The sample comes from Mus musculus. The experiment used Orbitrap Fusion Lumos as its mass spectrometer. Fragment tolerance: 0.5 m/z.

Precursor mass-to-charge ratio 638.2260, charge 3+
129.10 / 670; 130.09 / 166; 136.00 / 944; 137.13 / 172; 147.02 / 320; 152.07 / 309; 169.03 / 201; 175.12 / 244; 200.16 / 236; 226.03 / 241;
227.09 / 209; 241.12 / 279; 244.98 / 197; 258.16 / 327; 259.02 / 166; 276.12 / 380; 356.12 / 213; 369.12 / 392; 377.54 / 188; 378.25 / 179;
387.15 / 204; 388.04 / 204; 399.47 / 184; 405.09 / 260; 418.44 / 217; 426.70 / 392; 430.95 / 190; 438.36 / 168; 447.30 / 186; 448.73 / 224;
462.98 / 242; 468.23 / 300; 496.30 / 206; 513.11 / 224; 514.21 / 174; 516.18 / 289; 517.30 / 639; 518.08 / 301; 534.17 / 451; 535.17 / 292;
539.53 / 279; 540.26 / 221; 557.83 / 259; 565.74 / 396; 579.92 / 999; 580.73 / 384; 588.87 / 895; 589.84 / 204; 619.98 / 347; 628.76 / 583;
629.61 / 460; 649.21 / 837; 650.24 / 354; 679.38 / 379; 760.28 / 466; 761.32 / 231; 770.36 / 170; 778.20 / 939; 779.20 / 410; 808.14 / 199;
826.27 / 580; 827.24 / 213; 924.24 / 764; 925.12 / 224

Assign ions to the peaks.
147.02: y1, 276.12: y2, 534.17: y4, 649.21: y5, 778.20: y6, 200.16: b2, 387.15: y3-H2O, 516.18: y4-H2O, 513.11: b5-H3PO4, 924.24: b8-H3PO4, 770.36: b13-H3PO4(2+), 405.09: y3 or b7-H3PO4(2+), 650.24: y5 M+1, 779.20: y6 M+1, 925.12: b8-H3PO4 M+1

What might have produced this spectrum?
KAS(+79.97)EDES(+79.97)DLEDEEEK (prob. 0.99)

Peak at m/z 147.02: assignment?
Identity of m/z 147.02: y1 - the last residue (K), charge 1+.